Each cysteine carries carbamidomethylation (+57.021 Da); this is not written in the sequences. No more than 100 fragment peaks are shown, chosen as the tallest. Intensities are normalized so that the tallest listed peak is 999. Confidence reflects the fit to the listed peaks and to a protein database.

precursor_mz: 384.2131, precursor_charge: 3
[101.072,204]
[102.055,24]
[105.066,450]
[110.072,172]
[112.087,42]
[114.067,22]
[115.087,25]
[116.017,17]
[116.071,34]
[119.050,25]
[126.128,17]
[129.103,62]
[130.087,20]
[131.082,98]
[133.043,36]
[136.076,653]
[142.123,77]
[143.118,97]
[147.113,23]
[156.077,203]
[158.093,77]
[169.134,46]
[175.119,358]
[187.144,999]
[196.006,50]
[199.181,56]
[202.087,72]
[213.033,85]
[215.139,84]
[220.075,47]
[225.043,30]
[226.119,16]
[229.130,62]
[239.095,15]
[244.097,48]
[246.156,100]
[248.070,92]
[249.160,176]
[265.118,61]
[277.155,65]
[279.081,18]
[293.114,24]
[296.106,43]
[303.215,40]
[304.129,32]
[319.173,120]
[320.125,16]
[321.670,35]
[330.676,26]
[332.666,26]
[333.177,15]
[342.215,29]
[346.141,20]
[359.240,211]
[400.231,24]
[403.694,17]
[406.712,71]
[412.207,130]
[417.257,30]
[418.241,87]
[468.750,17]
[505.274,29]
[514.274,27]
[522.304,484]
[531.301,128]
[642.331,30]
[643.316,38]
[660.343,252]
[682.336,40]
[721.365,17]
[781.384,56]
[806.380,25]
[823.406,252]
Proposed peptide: unknown

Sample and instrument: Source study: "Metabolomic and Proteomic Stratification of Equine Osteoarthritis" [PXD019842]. Species: Equus caballus. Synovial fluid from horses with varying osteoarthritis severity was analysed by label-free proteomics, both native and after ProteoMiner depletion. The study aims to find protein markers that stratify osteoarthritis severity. The sample: material: synovial fluid; extract: native (no depletion). Protein digestion was performed with trypsin. Source instrument: Q Exactive.